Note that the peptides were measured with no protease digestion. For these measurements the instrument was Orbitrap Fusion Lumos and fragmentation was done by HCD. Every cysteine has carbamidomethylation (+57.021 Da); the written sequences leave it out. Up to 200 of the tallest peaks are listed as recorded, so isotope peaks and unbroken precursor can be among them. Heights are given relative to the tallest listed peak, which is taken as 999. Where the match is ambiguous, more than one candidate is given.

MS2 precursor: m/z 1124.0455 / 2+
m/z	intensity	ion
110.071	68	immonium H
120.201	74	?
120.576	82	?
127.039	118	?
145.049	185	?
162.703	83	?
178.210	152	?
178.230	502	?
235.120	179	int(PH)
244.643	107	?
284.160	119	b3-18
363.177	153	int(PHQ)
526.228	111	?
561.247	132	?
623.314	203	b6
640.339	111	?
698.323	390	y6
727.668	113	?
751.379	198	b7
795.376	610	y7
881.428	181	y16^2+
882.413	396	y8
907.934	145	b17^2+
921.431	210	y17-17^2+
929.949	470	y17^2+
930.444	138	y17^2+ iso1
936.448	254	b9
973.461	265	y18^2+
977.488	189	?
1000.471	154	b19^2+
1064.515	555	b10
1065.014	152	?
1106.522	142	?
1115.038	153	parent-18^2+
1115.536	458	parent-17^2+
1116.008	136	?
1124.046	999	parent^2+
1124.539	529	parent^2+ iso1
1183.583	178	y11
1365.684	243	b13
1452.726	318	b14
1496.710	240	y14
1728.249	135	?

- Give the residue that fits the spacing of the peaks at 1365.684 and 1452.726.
  With a residue mass of 87.032, serine (S) matches the gap of 87.042.

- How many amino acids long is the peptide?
  Peptide length = 21 residues.

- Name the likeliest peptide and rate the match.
  1. TTVSPHQGQQTTVSPHQGQQT	confident, 99%

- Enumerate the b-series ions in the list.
  b6, b7, b9, b10, b13, b14, b17 and b19.

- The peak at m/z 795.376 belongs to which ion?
  The peak at m/z 795.376 is assigned to y7, which represents the last 7 residues (PHQGQQT), charge 1+.